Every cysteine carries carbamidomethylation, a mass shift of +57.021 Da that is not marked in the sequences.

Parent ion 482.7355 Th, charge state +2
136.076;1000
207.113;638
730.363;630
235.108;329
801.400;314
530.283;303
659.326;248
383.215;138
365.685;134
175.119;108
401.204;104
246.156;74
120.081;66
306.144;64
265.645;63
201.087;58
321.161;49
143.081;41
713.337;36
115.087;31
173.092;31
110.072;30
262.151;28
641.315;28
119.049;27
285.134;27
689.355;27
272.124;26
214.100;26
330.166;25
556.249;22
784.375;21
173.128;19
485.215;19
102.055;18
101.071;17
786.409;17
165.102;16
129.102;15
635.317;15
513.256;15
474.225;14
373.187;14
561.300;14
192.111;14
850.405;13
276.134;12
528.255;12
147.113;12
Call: YAAEFHAR, probability 0.99
Theoretical neutral mass: 963.4563 Da
Share of listed intensity explained: 94%
Protein: Target of EGR1 protein 1 (Toe1, Q9D2E2)
Location: 231-238
Species: Mus musculus
Measured neutral mass: 963.456 Da
Peak identities: E immonium (102.055) | H immonium (110.072) | int(AA-CO) (115.087) | F immonium (120.081) | Y immonium (136.076) | int(AA) (143.081) | int(AE-CO) (173.092) | y1 (175.119) | int(AE) (201.087) | a2 (207.113) | b2 (235.108) | y2 (246.156) | y4^2 (265.645) | int(AAE) (272.124) | int(FH) (285.134) | b3 (306.144) | y5-H2O^2 (321.161) | y5^2 (330.166) | y6^2 (365.685) | y3 (383.215) | y7^2 (401.204) | p-NH3^2 (474.225) | int(AEFH) (485.215) | y4-NH3 (513.256) | y4 (530.283) | y5-H2O (641.315) | y5 (659.326) | y6-NH3 (713.337) | y6 (730.363) | y7-NH3 (784.375) | y7 (801.400)

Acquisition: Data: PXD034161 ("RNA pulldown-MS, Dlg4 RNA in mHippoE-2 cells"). In terms of species, the sample is from Mus musculus. Conditions of this sample: strain: mHippoE-2; material: hippocampal cell line lysate; extract: RNA pulldown, streptavidin-agarose, biotin elution. Proteins were digested with trypsin. Recorded on Q Exactive HF.